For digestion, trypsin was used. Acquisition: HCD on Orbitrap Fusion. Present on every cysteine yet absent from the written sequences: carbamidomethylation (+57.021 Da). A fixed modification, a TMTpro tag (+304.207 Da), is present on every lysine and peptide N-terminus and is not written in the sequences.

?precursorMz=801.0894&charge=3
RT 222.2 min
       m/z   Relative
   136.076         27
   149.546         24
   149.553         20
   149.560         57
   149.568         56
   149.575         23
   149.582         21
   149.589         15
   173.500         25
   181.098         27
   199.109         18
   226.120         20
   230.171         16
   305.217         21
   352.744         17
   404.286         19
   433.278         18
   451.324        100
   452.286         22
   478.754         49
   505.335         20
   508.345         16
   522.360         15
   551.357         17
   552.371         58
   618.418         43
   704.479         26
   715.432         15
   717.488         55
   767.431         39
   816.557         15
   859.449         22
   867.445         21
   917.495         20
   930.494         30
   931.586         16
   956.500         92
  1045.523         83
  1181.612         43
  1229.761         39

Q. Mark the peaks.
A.
| m/z | ion |
|---|---|
| 859.449 | y8 |
| 956.500 | y9 |
| 478.754 | y9++ |
| 1181.612 | y11 |
| 404.286 | b1 |
| 505.335 | b2 |
| 618.418 | b3 |
| 717.488 | b4 |
| 816.557 | b5 |
| 931.586 | b6 |
| 305.217 | intact tag |

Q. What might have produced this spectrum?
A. VTLVVDCEPQPPTFGQGPR
Probability: 0.99

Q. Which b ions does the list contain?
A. b1, b2, b3, b4, b5 and b6.

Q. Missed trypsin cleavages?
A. Count: 0.

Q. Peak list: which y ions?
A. y8, y9 and y11.

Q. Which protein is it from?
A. Collagen type V alpha 3 chain (Col5a3, Q9JLI2), residues 160 to 178.